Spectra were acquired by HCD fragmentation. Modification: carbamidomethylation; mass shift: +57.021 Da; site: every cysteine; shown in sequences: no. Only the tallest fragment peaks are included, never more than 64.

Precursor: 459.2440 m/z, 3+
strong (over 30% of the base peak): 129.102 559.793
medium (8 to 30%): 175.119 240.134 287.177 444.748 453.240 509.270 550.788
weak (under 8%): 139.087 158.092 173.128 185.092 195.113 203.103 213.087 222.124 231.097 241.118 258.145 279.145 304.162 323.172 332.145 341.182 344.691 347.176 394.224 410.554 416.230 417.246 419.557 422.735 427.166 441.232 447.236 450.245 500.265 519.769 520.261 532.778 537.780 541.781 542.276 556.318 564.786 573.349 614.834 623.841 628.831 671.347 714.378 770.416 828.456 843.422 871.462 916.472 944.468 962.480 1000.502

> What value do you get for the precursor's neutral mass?
Computed: 1374.710 Da. Method: (m/z − 1.00728) × 3.

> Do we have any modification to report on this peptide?
No.

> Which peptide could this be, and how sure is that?
EKTETVDRLER
Estimated probability: 0.99

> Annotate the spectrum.
y1-NH3 = 158.092 | y1 = 175.119 | internal TE-CO = 203.103 | internal TE-H2O = 213.087 | internal TE = 231.097 | b2-H2O = 240.134 | b2-NH3 = 241.118 | b2 = 258.145 | y4^2 = 287.177 | y2 = 304.162 | internal TET = 332.145 | b3-H2O = 341.182 | y5^2 = 344.691 | y6^2 = 394.224 | y10^3 = 416.230 | y3 = 417.246 | y7^2 = 444.748 | precursor-H2O^3 = 453.240 | y8-H2O^2 = 500.265 | y8^2 = 509.270 | y9-H2O^2 = 550.788 | y4-NH3 = 556.318 | y9^2 = 559.793 | y4 = 573.349 | y10-H2O^2 = 614.834 | y10^2 = 623.841 | y5-NH3 = 671.347 | y6-NH3 = 770.416 | y7-NH3 = 871.462 | y8-NH3 = 1000.502